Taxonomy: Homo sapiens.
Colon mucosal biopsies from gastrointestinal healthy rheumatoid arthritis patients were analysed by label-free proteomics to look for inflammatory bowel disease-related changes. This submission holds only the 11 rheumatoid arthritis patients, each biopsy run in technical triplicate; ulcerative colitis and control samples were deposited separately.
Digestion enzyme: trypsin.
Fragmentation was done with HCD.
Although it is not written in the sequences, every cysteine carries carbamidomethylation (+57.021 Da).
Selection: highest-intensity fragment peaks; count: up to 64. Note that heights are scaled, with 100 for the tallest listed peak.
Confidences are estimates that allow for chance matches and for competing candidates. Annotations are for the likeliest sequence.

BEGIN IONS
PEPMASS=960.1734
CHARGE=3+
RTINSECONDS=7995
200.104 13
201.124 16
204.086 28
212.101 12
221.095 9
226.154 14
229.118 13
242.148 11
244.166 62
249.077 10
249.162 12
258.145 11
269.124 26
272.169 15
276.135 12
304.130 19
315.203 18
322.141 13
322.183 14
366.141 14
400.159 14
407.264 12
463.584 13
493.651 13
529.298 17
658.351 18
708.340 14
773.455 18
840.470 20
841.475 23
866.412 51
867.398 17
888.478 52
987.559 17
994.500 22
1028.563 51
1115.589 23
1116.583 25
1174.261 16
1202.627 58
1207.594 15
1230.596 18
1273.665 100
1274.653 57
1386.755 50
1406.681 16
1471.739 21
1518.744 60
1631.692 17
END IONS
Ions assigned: 200.104 (internal-QA), 201.124 (internal-TV), 226.154 (y2-H2O+), 229.118 (internal-EV), 242.148 (internal-LQ), 244.166 (y2+), 258.145 (internal-SGL), 315.203 (y3+), 529.298 (y5+), 994.500 (b8+), 1028.563 (y10+), 1115.589 (y11+), 1116.583 (y11+ 13C), 1202.627 (y12+), 1273.665 (y13+), 1274.653 (b11-H2O+), 1386.755 (y14+)
Rank 1: KNHEEEVKGLQAQIASSGLTVEVDAPK isolated at M+1 (90%)
Modifications: none
Monoisotopic mass: 2876.4880 Da
Share of listed intensity explained: 47%
Bond coverage: 9 of 26
Precursor neutral mass: 2877.498 Da (M+1 peak)
Order not shown by the fragments: K1-K8, G9-Q13, G18-E22, V23-D24, P26-K27